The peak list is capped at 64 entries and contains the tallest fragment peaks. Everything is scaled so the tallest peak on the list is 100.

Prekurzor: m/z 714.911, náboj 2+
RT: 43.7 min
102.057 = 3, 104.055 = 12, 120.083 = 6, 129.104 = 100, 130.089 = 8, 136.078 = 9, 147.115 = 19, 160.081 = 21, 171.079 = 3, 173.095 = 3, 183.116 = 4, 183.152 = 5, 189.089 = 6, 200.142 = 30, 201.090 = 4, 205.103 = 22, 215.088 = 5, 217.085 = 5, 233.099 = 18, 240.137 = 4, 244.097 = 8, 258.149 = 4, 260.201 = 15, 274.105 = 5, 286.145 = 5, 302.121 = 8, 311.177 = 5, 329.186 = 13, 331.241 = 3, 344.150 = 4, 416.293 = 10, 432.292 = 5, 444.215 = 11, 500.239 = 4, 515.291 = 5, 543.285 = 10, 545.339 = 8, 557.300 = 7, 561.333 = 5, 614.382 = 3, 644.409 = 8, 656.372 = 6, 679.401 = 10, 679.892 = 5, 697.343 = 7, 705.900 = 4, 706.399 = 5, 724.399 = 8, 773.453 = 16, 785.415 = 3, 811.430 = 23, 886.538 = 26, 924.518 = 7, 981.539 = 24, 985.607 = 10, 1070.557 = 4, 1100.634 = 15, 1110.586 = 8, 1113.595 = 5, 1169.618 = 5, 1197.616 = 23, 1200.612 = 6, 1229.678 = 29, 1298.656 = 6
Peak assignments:
y1+: 147.115
y2+: 260.201
y4+: 416.293
y5+: 545.339
y6+: 644.409
y7+: 773.453
y8+: 886.538
y9+: 985.607
y10+: 1100.634
y11+: 1229.678
b2+: 200.142
b3+: 329.186
b4+: 444.215
b5+: 543.285
b6+: 656.372
b7+: 785.415
b10+: 1070.557
b11+: 1169.618
y1-H2O+: 129.104
y1-NH3+: 130.089
b2-NH3+: 183.116
b3-H2O+: 311.177
a5+: 515.291
prec-H2O++: 705.900
prec-NH3++: 706.399
int(VEG): 286.145
int(EDV): 344.150
imm. E: 102.057
Candidate peptides:
1) AKEDVIEVEGVIK | 99%
Mods: none | Theoretical neutral mass: 1427.7872 Da | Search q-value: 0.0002 | From protein: Translation initiation factor IF-1 (infA, A0A1D2KUH5) | Position in protein: 2-14
Further peaks fit a co-eluting peptide: MTSEGLSYETALK/2 at m/z 715.36, with b2+ 233.099, y3+ 331.241, y4+ 432.292, y5+ 561.333, y6+ 724.399, y7+ 811.430, y8+ 924.518, y9+ 981.539, y10+ 1110.586, y11+ 1197.616

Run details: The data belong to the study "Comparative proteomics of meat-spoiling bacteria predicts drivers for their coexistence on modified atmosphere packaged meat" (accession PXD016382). Conditions of this sample: material: bacterial cells; medium: meat simulation medium; time: exponential growth phase. Digestion enzyme: trypsin. Acquisition: HCD on Q Exactive HF-X.